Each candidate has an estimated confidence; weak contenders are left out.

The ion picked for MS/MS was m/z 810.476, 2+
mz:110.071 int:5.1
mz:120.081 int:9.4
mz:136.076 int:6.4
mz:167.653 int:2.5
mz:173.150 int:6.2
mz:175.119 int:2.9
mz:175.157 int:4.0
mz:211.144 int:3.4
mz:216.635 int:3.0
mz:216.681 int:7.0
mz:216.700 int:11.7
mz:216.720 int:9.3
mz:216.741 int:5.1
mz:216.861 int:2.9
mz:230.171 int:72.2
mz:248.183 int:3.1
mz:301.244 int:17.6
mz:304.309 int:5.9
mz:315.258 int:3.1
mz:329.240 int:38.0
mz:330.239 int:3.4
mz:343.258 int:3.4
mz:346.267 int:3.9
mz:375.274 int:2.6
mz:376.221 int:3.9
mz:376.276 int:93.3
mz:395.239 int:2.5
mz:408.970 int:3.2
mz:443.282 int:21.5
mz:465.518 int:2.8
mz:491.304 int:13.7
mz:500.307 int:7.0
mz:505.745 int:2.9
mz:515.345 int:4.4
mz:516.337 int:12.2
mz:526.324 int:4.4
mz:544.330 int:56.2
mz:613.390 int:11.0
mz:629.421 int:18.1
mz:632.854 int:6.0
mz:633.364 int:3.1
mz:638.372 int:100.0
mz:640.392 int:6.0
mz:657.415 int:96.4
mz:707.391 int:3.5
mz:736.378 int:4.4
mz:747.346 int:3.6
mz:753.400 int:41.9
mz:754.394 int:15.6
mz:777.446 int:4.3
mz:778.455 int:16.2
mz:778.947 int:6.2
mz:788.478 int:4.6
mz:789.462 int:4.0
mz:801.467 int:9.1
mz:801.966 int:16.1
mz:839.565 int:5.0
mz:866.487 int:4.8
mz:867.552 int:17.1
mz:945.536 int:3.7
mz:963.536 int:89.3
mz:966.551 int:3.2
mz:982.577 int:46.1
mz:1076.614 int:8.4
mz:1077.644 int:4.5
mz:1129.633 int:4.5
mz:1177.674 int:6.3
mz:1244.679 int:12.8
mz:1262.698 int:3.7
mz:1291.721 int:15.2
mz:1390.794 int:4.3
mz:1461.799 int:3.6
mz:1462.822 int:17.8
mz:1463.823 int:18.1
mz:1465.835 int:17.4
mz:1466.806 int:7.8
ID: [TMT6plex]-VNTLPLN[Deamidated]FDK[TMT6plex]
P(correct): 0.99
Modified residues: a TMT 6/10/11-plex tag on the N-terminus, deamidation on N7 and a TMT 6/10/11-plex tag on K10
Intensity explained: 74%
Cleavages seen: 9 of 9
Observed mass: 1618.937 Da
Peaks accounted for:
ion	m/z
F immonium	120.081
internal-LP	211.144
cleaved tag	230.171
a1	301.244
b1	329.240
y1	376.276
b2	443.282
y2	491.304
a3	516.337
b3-H2O	526.324
b3	544.330
a4	629.421
y3	638.372
b4-NH3	640.392
b4	657.415
y4-NH3	736.378
y4	753.400
prec-H2O^2	801.467
prec-NH3^2	801.966
y5	866.487
b6	867.552
y6	963.536
b7	982.577
y7	1076.614
y8	1177.674
b9	1244.679
y9	1291.721

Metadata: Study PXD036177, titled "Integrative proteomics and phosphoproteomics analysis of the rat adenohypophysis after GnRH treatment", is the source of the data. The analysed material came from Rattus norvegicus. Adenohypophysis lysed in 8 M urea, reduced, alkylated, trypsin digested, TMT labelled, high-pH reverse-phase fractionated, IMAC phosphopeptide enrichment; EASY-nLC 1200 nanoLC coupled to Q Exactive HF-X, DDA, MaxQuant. Experimental condition: material: adenohypophysis; multiplexed conditions: negative control and GnRH (gonadorelin) treated. Protein cleavage by trypsin. Fragmentation method: HCD.